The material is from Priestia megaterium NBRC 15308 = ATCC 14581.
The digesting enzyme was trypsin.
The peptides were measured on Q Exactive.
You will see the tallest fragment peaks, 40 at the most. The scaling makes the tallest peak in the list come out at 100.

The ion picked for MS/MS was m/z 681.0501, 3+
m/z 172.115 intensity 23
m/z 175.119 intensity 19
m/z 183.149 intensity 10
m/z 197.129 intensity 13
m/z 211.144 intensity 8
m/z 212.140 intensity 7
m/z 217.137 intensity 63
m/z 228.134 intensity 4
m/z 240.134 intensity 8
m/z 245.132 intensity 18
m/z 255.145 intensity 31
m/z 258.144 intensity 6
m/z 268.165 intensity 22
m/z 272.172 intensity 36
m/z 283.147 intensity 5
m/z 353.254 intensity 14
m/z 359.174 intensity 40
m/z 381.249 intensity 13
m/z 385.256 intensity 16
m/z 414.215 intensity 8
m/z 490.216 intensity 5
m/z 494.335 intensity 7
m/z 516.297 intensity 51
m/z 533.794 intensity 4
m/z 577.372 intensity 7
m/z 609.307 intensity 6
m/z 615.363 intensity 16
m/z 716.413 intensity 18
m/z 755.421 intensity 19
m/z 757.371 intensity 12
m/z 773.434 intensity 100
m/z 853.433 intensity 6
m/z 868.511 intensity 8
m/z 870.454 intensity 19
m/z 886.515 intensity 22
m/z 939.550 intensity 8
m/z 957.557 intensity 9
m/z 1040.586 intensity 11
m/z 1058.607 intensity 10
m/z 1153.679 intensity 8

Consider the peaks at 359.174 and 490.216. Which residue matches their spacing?
A difference of 131.042 is observed; it matches methionine (M), residue mass 131.040.

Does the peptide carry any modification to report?
Modifications to report: none.

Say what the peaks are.
175.119 is y1 +R | 272.172 is y2 +P | 385.256 is y3 +L | 516.297 is y4 +M | 615.363 is y5 +V | 716.413 is y6 +T | 773.434 is y7 +G | 886.515 is y8 +L | 957.557 is y9 +A | 1058.607 is y10 +T | 245.132 is b2 +MI | 359.174 is b3 +N | 490.216 is b4 +M | 757.371 is b7 +PLG | 870.454 is b8 +I | 255.145 is y2-NH3 | 755.421 is y7-H2O | 868.511 is y8-H2O | 939.550 is y9-H2O | 1040.586 is y10-H2O | 1153.679 is y11-H2O | 853.433 is b8-NH3 | 217.137 is a2 | 183.149 is internal-PL-CO | 211.144 is internal-PL | 228.134 is internal-IN | 240.134 is internal-GTV-H2O | 258.144 is internal-GTV | 268.165 is internal-PLG | 381.249 is internal-PLGI | 494.335 is internal-PLGII

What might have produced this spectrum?
MINMPLGIITALGTVMLPR
Probability: 99%

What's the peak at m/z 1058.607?
That's y10 at m/z 1058.607, in other words the last 10 residues (TALGTVMLPR), charge 1+.

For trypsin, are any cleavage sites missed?
It has none.

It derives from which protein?
Polysaccharide biosynthesis family protein (BG04_3429, A0A0B6A9J8), residues 248 to 266.

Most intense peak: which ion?
Peak m/z 773.434 -> y7: the last 7 residues (GTVMLPR), charge 1+.